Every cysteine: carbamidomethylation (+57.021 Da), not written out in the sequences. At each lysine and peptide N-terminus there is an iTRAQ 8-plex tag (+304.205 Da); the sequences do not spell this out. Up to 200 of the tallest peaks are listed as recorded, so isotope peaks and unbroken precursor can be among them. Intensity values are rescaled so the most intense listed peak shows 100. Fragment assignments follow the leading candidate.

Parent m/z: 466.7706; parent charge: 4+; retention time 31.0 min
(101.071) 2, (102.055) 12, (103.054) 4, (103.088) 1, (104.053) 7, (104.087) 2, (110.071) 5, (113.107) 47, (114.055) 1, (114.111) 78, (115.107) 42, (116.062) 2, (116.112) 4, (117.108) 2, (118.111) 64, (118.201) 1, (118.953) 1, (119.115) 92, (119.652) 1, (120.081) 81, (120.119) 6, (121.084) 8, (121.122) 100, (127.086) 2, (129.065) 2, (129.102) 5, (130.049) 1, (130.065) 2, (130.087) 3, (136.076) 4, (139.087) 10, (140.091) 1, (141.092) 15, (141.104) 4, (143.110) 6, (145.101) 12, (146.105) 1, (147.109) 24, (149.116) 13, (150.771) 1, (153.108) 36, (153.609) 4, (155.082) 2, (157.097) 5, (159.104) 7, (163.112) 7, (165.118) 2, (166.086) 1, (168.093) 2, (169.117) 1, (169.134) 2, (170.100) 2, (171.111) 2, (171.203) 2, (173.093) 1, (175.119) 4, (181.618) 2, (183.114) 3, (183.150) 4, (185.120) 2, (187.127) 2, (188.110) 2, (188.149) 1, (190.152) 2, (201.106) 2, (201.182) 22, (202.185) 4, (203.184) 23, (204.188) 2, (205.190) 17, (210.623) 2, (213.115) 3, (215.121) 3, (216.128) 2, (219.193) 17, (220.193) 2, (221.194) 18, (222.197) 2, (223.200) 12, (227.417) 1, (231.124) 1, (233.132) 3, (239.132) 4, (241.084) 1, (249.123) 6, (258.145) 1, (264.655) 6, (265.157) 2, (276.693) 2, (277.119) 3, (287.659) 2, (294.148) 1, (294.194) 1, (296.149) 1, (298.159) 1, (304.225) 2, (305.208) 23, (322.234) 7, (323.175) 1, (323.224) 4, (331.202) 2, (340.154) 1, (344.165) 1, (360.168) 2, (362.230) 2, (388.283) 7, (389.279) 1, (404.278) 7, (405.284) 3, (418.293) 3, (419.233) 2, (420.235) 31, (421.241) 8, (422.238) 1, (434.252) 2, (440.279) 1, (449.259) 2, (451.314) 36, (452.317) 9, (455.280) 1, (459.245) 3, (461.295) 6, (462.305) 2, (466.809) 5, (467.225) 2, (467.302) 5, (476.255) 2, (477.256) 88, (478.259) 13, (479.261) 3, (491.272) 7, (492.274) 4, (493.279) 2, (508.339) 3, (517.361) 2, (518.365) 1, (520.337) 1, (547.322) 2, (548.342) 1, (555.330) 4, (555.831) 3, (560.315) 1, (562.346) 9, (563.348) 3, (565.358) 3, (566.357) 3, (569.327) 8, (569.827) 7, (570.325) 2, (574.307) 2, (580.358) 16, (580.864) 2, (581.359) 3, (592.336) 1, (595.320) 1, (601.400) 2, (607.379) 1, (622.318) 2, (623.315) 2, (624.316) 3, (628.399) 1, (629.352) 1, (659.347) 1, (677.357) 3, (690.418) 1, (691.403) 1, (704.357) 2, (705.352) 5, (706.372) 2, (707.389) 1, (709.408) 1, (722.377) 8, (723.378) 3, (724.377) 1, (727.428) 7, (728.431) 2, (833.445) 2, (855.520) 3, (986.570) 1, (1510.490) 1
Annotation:
| m/z | ion |
|---|---|
| 451.314 | y(1) |
| 580.358 | y(2) |
| 727.428 | y(3) |
| 420.235 | b(1) |
| 477.256 | b(2) |
| 574.307 | b(3) |
| 705.352 | b(4) |
| 569.327 | b(5)^2 |
| 707.389 | b(7)^2 |
| 562.346 | y(2)-H2O |
| 709.408 | y(3)-H2O |
| 459.245 | b(2)-H2O |
| 560.315 | b(5)-H2O^2 |
| 449.259 | a(2) |
| 677.357 | a(4) |
| 102.055 | Imm-E |
| 104.053 | Imm-M |
| 305.208 | cleaved tag |
| 113.107 | reporter |
| 114.111 | reporter |
| 115.107 | reporter |
| 116.112 | reporter |
| 117.108 | reporter |
| 118.111 | reporter |
| 119.115 | reporter |
| 120.119 | reporter |
| 121.122 | reporter |
| 421.241 | b(1) M+1 |
| 452.317 | y(1) M+1 |
| 478.259 | b(2) M+1 |
| 479.261 | b(2) M+2 |
| 563.348 | y(2)-H2O M+1 |
| 569.827 | b(5)^2 M+1 |
| 570.325 | b(5)^2 M+2 |
| 581.359 | y(2) M+1 |
| 728.431 | y(3) M+1 |
Proposed sequence: DGPMKFEK, probability 99%
Modifications: only the fixed ones
Chemical formula: C63[13C]21H138N19[15N]3O22S
Calculated mass: 1863.0692 Da
Mass error: -8.5 ppm
Matched intensity: 54%
Bonds covered: 7 of 7
Precursor neutral mass: 1863.053 Da
Stretches of unproven order: none

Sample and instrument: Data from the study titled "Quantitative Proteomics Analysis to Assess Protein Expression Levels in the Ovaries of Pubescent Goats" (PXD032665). The origin of the sample is Capra hircus. Conditions of this sample: strain: Anhui white goat; material: ovary; itraq mix: prepubertal and pubertal ovaries. Enzyme: trypsin. The experiment used Q Exactive HF as its mass spectrometer.